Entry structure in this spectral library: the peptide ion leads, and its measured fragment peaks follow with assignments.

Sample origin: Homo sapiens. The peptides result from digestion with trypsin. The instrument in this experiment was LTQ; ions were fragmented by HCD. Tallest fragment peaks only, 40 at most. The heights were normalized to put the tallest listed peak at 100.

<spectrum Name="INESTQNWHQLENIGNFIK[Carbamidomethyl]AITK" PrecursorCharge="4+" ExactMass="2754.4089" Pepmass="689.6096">
<mz>110.071 120.081 129.103 130.086 141.103 147.113 169.098 171.077 183.114 186.124 199.072 200.140 201.124 211.108 216.098 226.082 228.135 229.119 244.093 244.166 248.161 319.140 357.178 370.247 432.281 445.120 617.401 698.424 730.486 801.461 808.377 877.553 991.596 1036.516 1037.499 1048.615 1050.642 1124.560 1200.641 1238.562</mz>
<intensity>18 50 19 17 33 32 15 16 44 30 23 49 33 38 59 26 85 22 77 24 53 26 31 17 37 35 78 15 48 20 19 37 32 23 20 100 18 16 16 19</intensity>
<ion>"immonium H" "immonium F" "y1-H2O" "y1-NH3" "" "y1" "" "" "" "" "" "a2" "" "b2-NH3" "internal NE-CO" "internal NE-H2O" "b2" "" "internal NE" "y6+++" "y2" "internal GNF" "b3" "internal IK[Carbamidomethyl]A" "y4" "" "y5" "" "y6" "" "" "y7" "y8" "" "" "y9" "" "" "" "b10"</ion>
</spectrum>
Est. probability: 0.90